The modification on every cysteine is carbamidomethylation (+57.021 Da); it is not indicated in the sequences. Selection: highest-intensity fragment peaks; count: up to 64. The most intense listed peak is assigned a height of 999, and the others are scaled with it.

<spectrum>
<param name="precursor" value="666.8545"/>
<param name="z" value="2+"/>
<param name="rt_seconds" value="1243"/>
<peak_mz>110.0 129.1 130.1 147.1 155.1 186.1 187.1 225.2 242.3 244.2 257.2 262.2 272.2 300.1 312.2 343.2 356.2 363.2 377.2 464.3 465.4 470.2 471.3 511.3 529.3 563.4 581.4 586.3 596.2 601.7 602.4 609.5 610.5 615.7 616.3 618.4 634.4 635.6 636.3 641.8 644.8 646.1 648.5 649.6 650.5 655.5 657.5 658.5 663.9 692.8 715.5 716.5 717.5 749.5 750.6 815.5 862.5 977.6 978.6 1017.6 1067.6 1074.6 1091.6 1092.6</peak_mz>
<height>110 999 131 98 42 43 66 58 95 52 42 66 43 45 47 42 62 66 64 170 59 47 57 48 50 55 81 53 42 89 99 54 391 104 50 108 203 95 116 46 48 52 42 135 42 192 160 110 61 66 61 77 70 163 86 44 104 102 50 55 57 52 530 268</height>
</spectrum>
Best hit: LKNDIDAVTTDK, 0.99
Chemical formula: C56H97N15O22
Calculated monoisotopic mass: 1331.6933 Da
Error: +0.9 ppm
Intensity explained: 58%
Protein: Uncharacterized protein (TGME49_239300, S8GG84)
Residues: 1053-1064
Peak labels: 129.1 [y1-H2O] | 147.1 [y1] | 225.2 [b2-NH3] | 242.3 [b2] | 244.2 [y2-H2O] | 262.2 [y2] | 356.2 [b3] | 363.2 [y3] | 464.3 [y4] | 465.4 [y4 isotope] | 471.3 [b4] | 563.4 [y5] | 610.5 [y11++] | 616.3 [y6-H2O] | 634.4 [y6] | 635.6 [y6 isotope] | 749.5 [y7] | 750.6 [y7 isotope] | 862.5 [y8] | 977.6 [y9] | 978.6 [y9 isotope] | 1074.6 [y10-NH3] | 1091.6 [y10] | 1092.6 [y10 isotope]

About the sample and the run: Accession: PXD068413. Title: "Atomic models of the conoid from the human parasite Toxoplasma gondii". The sample under study is from Toxoplasma gondii. The proteins underwent trypsin digestion. Instrument of acquisition: Orbitrap Eclipse. Fragments were measured at unit resolution, so match them within 0.5 m/z.